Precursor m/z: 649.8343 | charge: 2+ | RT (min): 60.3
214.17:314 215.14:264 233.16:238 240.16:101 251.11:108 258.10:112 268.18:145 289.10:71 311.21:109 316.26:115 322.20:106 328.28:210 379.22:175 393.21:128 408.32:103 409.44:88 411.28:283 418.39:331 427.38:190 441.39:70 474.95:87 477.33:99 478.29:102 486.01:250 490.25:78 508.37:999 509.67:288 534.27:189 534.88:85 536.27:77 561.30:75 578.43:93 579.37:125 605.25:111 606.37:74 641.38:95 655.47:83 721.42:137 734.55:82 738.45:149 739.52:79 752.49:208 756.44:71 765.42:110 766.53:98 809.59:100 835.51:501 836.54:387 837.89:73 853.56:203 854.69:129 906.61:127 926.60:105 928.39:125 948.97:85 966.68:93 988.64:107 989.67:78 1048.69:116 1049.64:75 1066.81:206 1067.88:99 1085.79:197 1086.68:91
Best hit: AAAPPPTDPFTLT (prob. 99%)
Mods: none; Elemental formula: C60H91N13O19; Matched intensity: 15%; Bond coverage: 6 of 12; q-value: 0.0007
Interpreted peaks: 233.16 (y2), 578.43 (y5), 988.64 (y9), 214.17 (b3), 311.21 (b4), 408.32 (b5), 606.37 (b7), 721.42 (b8), 316.26 (y3-H2O), 561.30 (y5-NH3), 477.33 (a6), 989.67 (y9 iso1)

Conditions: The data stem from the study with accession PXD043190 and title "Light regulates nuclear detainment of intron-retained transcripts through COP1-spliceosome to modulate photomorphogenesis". The sample under study is from Arabidopsis thaliana. Conditions of this sample: genotype: DCS4 overexpression (Flag tag); treatment: immunoprecipitation bait DCS4 (Flag tag). Proteolysis: trypsin. Data were collected with HCD fragmentation on Orbitrap Fusion. The fragment scans are low resolution (about ±0.5 m/z).